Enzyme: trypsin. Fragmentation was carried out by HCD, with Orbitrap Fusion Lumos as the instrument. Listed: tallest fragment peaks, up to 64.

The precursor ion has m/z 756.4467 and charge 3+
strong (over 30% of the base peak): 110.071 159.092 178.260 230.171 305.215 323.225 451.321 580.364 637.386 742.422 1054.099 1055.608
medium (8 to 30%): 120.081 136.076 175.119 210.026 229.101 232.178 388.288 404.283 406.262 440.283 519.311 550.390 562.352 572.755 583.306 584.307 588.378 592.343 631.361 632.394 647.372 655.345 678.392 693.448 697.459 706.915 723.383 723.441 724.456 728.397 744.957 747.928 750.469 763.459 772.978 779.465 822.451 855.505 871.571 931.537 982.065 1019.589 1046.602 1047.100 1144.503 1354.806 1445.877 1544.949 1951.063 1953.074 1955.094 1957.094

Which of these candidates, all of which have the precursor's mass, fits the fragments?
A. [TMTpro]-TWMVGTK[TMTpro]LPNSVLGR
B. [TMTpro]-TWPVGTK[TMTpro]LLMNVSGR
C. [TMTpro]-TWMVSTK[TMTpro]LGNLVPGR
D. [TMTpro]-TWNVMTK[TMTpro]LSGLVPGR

Chosen: A ([TMTpro]-TWMVGTK[TMTpro]LPNSVLGR). Compare the matched b and y ions: 15 for A, 5 for B, 11 for C and 5 for D.

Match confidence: secure, 99%
Labelled peaks: imm(W) (159.092) | y1 (175.119) | intact tag (305.215) | b1 (406.262) | b2 (592.343) | b7++ (706.915) | b3 (723.383) | y11++ (723.441) | y7 (742.422) | b8++ (763.459) | y12++ (772.978) | b4 (822.451) | y8 (855.505) | y14++ (931.537) | b14++ (1047.100) | y11 (1445.877) | y12 (1544.949)